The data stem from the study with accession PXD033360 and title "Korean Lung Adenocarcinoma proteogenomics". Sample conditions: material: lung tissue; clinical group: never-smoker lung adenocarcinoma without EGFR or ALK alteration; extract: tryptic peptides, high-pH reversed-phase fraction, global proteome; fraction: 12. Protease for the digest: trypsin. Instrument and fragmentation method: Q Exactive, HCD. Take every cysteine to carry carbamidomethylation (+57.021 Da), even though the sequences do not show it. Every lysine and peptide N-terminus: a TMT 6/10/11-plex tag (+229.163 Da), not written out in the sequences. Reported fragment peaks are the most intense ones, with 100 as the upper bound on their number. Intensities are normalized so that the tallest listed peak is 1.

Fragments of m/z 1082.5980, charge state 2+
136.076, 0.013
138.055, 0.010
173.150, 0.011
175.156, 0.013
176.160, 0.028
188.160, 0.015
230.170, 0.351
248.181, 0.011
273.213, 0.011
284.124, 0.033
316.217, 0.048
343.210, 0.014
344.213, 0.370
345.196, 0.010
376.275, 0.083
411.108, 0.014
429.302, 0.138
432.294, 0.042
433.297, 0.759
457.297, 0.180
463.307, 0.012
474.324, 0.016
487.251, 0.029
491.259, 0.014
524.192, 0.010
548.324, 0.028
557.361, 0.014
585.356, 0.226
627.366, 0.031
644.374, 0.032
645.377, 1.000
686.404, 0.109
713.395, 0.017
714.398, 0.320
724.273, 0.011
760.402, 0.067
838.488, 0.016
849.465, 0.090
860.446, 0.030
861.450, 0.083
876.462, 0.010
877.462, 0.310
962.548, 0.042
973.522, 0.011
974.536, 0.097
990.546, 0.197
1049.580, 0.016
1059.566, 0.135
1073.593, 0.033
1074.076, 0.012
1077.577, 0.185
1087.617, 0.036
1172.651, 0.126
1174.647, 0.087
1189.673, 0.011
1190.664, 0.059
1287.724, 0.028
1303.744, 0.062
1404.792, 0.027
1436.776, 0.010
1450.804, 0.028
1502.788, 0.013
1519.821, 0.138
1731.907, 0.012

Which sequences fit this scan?
NIQEYLSILTDPDGK
Est. probability: 99%

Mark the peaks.
136.076 Imm-Y
230.170 whole tag
316.217 a1
344.213 b1
376.275 y1
429.302 a2
433.297 y2
457.297 b2
548.324 y3
557.361 a3
585.356 b3
627.366 y4-H2O
644.374 y10^2+
645.377 y4
686.404 a4
714.398 b4
760.402 y5
849.465 a5
861.450 y6
877.462 b5
962.548 a6
973.522 b6-NH3
974.536 y7
990.546 b6
1049.580 a7
1059.566 b7-H2O
1073.593 parent-H2O^2+
1074.076 parent-NH3^2+
1077.577 b7
1087.617 y8
1172.651 b8-H2O
1174.647 y9
1190.664 b8
1287.724 y10
1303.744 b9
1404.792 b10
1450.804 y11
1502.788 b11-NH3
1519.821 b11
1731.907 b13